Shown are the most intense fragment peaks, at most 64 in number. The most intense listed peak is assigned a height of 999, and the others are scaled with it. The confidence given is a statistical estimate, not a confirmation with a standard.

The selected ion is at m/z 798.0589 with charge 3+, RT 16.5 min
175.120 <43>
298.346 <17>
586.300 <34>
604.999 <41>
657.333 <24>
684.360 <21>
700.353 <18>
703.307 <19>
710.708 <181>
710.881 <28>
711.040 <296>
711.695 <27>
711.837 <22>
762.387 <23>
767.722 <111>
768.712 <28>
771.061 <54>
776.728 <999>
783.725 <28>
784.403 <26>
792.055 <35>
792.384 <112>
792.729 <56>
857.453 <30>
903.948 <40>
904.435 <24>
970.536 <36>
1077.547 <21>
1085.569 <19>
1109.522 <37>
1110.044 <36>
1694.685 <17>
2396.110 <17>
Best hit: M(ox)DSTENRSTIRDISLAPQGER, 0.90
Intensity explained: 76% | Observed mass: 2391.155 Da | Order not shown by the fragments: M1-D2, S3-R11, S14-L15, P17-E20
Peak annotations:
* 175.120 = y1+
* 586.300 = y5+
* 657.333 = y6+
* 703.307 = b12-NH3++
* 710.708 = y19+++
* 711.040 = y19+++ 13C
* 776.728 = parent-CH4SO+++
* 792.055 = parent-H2O+++
* 792.384 = parent-NH3+++
* 857.453 = y8+
* 903.948 = b16++
* 970.536 = y9+
* 1085.569 = y10+
* 1109.522 = b20++

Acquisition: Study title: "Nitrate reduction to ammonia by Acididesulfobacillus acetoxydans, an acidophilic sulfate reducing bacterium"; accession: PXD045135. The sample was sourced from Acididesulfobacillus acetoxydans. Sample details: strain: DSM 29876; material: cells; medium: anoxic basal medium with glycerol and yeast extract; time: mid-exponential phase; treatment: sulfate as electron acceptor (20 mM sulfate). Proteins were cut into peptides with trypsin. Instrument and fragmentation method: Orbitrap Exploris 480, HCD.